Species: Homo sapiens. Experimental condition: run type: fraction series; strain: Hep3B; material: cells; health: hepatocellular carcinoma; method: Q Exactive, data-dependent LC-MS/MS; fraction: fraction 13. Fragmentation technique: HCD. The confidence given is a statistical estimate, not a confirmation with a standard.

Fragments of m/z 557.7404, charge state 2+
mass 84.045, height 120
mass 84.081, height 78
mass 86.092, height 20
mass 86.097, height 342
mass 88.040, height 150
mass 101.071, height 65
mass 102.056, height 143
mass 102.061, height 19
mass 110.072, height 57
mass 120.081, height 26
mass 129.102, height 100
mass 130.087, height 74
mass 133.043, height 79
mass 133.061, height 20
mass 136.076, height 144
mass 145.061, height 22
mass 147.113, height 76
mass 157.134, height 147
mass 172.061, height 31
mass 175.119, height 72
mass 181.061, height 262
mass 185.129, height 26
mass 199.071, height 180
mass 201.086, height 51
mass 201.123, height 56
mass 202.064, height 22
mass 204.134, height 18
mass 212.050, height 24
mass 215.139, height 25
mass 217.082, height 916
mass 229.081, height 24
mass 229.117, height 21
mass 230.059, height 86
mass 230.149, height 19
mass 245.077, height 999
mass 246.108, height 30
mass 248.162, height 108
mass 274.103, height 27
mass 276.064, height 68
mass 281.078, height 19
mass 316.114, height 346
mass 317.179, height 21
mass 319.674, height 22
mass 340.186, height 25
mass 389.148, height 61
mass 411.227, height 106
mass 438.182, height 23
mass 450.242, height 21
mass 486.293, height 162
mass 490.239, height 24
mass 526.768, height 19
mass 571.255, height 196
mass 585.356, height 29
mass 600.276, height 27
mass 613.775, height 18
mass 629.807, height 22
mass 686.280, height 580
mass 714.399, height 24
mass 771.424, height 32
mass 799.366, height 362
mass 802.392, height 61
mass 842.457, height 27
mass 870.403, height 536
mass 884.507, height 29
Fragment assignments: immonium E-H2O (84.05) | immonium K-NH3 (84.08) | immonium L/I (86.10) | a1 (88.04) | immonium E (102.06) | y1-H2O (129.10) | y1-NH3 (130.09) | immonium C(cam) (133.04) | immonium Y (136.08) | y1 (147.11) | internal AI-CO (157.13) | internal AI (185.13) | internal EA (201.09) | internal ID-CO (201.12) | a2 (217.08) | internal ID (229.12) | y2-H2O (230.15) | b2 (245.08) | y2 (248.16) | internal DC(+57.02) (276.06) | b3 (316.11) | internal IDC(+57.02) (389.15) | y3 (411.23) | y4 (571.26) | y5 (686.28) | y6 (799.37) | y7 (870.40)
Ranking:
- DEAIDC(+57.02)YTK: firm
Modified residues: carbamidomethylation on C6
Molecular formula: C46H71N11O19S
Precursor error: +1.3 ppm
Intensity explained: 78%
From protein: RNA polymerase II-associated protein 3 (RPAP3, Q9H6T3)
Neutral mass: 1113.466 Da